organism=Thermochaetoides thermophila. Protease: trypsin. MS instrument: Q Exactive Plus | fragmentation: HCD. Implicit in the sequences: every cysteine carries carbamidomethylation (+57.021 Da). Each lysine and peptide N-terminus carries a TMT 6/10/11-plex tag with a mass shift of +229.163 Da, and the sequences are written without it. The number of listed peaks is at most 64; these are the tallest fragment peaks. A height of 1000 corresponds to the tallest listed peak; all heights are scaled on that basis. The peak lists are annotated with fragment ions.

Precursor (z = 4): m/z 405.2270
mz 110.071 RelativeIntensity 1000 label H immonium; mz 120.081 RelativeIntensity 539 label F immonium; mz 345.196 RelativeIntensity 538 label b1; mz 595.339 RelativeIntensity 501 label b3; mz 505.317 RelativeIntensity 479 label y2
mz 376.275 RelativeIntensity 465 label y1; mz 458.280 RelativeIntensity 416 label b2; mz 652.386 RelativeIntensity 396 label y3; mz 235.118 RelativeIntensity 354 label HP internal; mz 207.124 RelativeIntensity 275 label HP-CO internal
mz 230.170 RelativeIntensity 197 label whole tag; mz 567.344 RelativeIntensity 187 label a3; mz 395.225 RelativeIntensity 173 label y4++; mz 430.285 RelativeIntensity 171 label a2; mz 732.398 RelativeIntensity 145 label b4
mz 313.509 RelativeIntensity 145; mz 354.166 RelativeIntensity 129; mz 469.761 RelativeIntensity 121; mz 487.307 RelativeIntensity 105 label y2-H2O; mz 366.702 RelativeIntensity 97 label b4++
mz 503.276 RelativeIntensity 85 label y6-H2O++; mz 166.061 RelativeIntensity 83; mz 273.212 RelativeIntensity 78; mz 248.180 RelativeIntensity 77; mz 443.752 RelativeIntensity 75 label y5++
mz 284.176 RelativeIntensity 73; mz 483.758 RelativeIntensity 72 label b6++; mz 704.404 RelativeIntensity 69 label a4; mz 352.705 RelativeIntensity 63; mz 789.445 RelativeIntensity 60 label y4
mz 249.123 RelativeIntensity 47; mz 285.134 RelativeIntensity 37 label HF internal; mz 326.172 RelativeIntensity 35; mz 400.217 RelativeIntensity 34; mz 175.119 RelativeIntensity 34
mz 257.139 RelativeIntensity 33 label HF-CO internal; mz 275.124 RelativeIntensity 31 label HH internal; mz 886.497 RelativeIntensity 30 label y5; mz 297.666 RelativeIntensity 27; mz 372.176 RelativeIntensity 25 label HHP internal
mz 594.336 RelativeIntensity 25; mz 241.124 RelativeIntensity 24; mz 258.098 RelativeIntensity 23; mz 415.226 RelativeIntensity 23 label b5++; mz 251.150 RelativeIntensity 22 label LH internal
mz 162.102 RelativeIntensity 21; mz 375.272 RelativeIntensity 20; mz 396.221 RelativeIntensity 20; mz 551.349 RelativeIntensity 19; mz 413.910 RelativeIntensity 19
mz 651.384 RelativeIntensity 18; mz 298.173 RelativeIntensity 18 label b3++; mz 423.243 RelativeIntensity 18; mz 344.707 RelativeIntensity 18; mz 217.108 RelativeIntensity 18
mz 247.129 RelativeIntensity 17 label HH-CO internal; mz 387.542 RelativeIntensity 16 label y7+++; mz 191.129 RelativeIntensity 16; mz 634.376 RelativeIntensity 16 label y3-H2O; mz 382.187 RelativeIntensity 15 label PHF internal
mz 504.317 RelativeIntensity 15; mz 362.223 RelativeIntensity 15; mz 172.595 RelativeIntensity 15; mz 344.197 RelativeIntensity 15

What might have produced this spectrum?
DLHHPHFEK
How sure: firm